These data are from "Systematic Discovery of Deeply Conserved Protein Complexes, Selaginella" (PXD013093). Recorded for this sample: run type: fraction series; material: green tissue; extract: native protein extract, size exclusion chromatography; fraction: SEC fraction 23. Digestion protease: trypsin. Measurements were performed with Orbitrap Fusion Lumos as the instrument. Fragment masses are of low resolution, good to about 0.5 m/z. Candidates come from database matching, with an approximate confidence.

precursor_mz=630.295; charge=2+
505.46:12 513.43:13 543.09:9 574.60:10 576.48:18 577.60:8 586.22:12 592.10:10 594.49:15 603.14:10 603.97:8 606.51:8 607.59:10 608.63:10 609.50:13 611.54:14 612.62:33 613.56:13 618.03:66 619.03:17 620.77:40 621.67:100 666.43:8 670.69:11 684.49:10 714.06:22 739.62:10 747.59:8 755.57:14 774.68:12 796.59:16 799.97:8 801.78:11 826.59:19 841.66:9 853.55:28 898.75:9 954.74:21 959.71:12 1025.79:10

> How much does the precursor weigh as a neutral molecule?
The neutral mass is 1258.575 Da, from (m/z − 1.00728) × 2.

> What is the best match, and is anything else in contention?
SFATGGYAAMQR
Certainty: 99%

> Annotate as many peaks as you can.
- 505.46: y4
- 513.43: y10 2+
- 576.48: y5
- 577.60: y5 isotope
- 621.67: precursor-H2O 2+
- 666.43: b7-H2O
- 684.49: b7
- 739.62: y6
- 755.57: b8
- 796.59: y7
- 826.59: b9
- 853.55: y8
- 954.74: y9
- 1025.79: y10

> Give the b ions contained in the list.
b7, b8 and b9.

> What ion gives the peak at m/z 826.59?
mz=826.59; ion=b9; description=the first 9 residues (SFATGGYAA), charge 1+

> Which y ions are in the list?
y4, y5, y6, y7, y8, y9 and y10.